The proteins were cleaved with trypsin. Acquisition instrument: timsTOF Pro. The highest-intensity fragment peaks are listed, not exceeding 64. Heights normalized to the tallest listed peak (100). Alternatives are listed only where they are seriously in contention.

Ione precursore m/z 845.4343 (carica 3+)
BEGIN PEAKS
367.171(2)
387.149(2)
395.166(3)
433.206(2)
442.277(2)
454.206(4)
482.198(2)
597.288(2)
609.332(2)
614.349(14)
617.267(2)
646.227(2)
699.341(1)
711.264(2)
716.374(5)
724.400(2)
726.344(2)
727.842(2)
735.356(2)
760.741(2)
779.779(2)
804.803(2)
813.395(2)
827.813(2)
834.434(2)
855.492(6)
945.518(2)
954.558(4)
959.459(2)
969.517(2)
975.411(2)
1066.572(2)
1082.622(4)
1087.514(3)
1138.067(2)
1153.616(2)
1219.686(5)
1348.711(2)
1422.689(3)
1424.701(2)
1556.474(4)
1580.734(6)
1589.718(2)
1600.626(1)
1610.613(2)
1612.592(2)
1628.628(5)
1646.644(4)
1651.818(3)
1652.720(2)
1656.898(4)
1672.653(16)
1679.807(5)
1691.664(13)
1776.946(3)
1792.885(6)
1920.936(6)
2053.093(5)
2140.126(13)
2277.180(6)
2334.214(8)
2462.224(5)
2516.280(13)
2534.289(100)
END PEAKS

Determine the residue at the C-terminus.
K, lysine.

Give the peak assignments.
a4 (367.17), b4 (395.17), a5 (454.21), b5 (482.20), y6 (614.35), y13++ (724.40), y8 (855.49), y17++ (945.52), y9 (954.56), y10 (1082.62), b10 (1087.51), y11 (1219.69), y12 (1348.71), b14 (1580.73), b15 (1679.81), y16 (1776.95), b16 (1792.89), b17 (1920.94), y18 (2053.09), y19 (2140.13), y20 (2277.18), y21 (2334.21), precursor (2534.29)

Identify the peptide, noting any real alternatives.
- AEGHSYLSLEVEHQVLQPGEALK (99%)

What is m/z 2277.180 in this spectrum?
Assignment for m/z 2277.180: y20, i.e. the last 20 residues (HSYLSLEVEHQVLQPGEALK), charge 1+.

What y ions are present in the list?
y6, y8, y9, y10, y11, y12, y13, y16, y17, y18, y19, y20 and y21.

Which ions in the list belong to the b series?
b4, b5, b10, b14, b15, b16 and b17.